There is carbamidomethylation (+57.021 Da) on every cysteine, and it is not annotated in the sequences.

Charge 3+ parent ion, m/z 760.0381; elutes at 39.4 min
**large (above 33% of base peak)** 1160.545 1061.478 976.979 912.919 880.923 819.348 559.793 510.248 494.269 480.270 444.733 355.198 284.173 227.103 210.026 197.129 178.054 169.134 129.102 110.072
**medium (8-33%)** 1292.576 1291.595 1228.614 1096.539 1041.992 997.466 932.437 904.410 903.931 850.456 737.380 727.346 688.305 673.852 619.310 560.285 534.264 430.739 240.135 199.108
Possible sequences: {"VPEKPADLHMVEIMEM[Oxidation]QHK": "strong, 90%", "VPEKPADLHMVEIM[Oxidation]EMQHK": "very weak, 5%"}
Too few site-determining ions to place the modification firmly.
Mods: oxidation on M16 | Elemental formula: C98H160N26O30S3 | Calculated mass: 2277.0956 Da | Mass error: -1.4 ppm | Bonds covered: 12 of 18 | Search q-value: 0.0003 | Order not shown by the fragments: V1-P2, P5-D7, E15-Q17, H18-K19
Ions assigned for the leading candidate:
110.072: imm H
129.102: y1-H2O
169.134: a2
197.129: b2
199.108: internal PE-CO
227.103: internal PE
284.173: y2
355.198: internal PEK
494.269: b9^2
559.793: b10^2
673.852: b12^2
688.305: y5
737.380: b7
819.348: y6
850.456: b8
903.931: y15-H2O^2
904.410: y15-NH3^2
912.919: y15^2
932.437: y7
976.979: y16^2
1061.478: y8
1160.545: y9
1291.595: y10

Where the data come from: Digestion protease: trypsin. Mass spectrometer: Q Exactive. Fragmentation method: HCD.